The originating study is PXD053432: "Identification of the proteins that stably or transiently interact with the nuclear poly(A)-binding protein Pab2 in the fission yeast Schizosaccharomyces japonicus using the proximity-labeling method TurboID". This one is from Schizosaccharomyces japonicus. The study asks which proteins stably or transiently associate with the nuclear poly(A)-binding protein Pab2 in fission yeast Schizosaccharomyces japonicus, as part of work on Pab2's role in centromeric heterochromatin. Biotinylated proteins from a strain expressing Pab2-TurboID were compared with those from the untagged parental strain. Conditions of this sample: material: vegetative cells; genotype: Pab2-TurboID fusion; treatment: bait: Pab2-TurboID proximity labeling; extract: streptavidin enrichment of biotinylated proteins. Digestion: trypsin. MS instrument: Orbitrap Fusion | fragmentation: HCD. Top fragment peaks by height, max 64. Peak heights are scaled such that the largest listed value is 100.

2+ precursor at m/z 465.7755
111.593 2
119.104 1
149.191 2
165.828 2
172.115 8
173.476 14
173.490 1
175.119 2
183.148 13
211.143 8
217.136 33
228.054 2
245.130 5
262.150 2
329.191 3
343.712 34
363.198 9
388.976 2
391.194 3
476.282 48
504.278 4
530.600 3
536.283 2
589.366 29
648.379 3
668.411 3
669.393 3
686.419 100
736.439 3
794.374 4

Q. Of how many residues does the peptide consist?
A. Its length is 8 residues.

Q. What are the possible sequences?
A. {"MIPLLSTR": 0.99}

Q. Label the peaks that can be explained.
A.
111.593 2 ?
119.104 1 ?
149.191 2 ?
165.828 2 ?
172.115 8 ?
173.476 14 ?
173.490 1 ?
175.119 2 y1+
183.148 13 IP-CO internal
211.143 8 IP internal
217.136 33 a2+
228.054 2 ?
245.130 5 b2+
262.150 2 ?
329.191 3 ?
343.712 34 y6++
363.198 9 y3+
388.976 2 ?
391.194 3 ?
476.282 48 y4+
504.278 4 ?
530.600 3 ?
536.283 2 ?
589.366 29 y5+
648.379 3 ?
668.411 3 y6-H2O+
669.393 3 y6-NH3+
686.419 100 y6+
736.439 3 ?
794.374 4 ?

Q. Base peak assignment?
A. The ion y6+ accounts for m/z 686.419: the last 6 residues (PLLSTR), charge 1+.